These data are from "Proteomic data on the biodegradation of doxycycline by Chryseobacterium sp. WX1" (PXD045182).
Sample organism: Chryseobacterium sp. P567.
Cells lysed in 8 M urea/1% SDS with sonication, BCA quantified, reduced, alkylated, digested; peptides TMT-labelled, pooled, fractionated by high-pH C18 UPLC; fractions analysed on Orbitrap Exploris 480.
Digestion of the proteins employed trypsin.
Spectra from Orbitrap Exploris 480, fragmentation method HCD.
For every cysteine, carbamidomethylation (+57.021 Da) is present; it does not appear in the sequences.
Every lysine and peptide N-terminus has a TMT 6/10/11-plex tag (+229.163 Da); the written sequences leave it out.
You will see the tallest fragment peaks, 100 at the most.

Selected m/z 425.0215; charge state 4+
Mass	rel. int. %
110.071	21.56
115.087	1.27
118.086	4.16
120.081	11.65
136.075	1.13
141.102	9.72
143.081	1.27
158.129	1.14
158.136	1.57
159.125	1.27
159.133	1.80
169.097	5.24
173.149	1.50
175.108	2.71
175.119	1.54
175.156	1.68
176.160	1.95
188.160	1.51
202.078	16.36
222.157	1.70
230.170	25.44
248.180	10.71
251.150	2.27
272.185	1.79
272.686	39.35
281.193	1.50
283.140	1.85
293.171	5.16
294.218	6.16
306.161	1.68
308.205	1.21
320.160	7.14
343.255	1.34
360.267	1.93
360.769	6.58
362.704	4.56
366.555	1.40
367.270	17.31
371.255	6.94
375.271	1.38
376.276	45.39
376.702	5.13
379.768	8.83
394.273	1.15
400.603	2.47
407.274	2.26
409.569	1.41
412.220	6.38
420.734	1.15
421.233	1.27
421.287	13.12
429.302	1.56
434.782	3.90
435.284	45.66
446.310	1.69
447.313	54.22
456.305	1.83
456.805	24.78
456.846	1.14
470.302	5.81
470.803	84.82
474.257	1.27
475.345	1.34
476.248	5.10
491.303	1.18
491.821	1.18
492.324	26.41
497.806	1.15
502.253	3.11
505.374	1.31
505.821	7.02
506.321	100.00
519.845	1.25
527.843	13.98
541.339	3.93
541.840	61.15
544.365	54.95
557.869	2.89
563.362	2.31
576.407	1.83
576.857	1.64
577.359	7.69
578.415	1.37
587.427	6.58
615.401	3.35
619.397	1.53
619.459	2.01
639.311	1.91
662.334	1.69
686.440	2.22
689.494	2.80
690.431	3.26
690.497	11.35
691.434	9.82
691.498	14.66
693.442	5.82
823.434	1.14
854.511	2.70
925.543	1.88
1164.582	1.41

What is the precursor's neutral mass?
1696.057 Da, from (m/z − 1.00728) × 4.

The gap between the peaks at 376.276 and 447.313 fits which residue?
Taking the difference yields 71.037, in agreement with alanine (A), residue mass 71.037.

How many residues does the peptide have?
It contains 11 residues.

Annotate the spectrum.
115.087  int AA-CO
141.102  int AP-CO
143.081  int AA
169.097  int AP
230.170  whole tag
272.686  y3²⁺
283.140  int PGQ
294.218  b1²⁺
308.205  y4²⁺
371.255  b3²⁺
376.276  y1
429.302  y2-H2O
435.284  b4²⁺
447.313  y2
470.803  b5²⁺
497.806  b6-NH3²⁺
506.321  b6²⁺
541.840  b7²⁺
544.365  y3
577.359  b8²⁺
587.427  b1
615.401  y4
686.440  y5

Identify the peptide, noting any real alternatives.
KPGQAAAAPAK
Est. probability: 99%

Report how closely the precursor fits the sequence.
The calculated value is m/z 425.0224, and the resulting error is -2.1 ppm.

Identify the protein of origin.
Small ribosomal subunit protein uS12 (rpsL, A0A0N1KSB0, Chryseobacterium indologenes), residues 123 to 133.

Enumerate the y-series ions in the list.
y1, y2, y3, y4 and y5.

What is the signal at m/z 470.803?
m/z 470.803 is b5²⁺: the first 5 residues (KPGQA), charge 2+.